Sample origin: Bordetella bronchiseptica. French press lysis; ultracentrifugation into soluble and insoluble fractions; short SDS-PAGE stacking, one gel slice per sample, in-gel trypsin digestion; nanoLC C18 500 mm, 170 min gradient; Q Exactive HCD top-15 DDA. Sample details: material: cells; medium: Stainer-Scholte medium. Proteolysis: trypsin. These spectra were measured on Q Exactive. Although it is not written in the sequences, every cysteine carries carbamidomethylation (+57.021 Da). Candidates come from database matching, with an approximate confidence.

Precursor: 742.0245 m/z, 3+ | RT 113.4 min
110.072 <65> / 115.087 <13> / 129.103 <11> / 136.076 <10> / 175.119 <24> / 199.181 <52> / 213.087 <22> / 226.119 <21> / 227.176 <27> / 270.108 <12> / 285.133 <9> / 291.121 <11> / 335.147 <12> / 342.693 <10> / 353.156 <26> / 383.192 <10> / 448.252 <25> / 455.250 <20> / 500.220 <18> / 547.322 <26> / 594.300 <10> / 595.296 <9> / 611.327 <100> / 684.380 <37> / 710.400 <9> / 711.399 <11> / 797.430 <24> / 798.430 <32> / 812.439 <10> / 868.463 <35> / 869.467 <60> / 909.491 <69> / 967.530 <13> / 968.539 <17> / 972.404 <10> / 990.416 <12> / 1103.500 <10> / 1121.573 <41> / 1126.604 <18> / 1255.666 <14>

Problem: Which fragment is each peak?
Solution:
| m/z | ion |
|---|---|
| 175.119 | y1 +R |
| 448.252 | y4 +TTA |
| 547.322 | y5 +V |
| 684.380 | y6 +H |
| 342.693 | y6 2+ |
| 812.439 | y7 +Q |
| 909.491 | y8 +P |
| 455.250 | y8 2+ |
| 1121.573 | y10 +PD |
| 353.156 | b3 +NTH |
| 990.416 | b9 |
| 1103.500 | b10 +L |
| 335.147 | b3-H2O |
| 972.404 | b9-H2O |
| 213.087 | int PD |
| 226.119 | int PQ |
| 285.133 | int HF |
| 383.192 | int GLPD |
| 110.072 | immonium H |

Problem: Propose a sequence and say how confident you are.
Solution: NTHFMNSTGLPDPQHVTTAR
Est. probability: 0.99
Looks chimeric with: LIEGTVASVPPQGGR (2+, m/z 740.91): b2 227.176, y6 611.327, y7 710.400, y8 797.430, y9 868.463, y10 967.530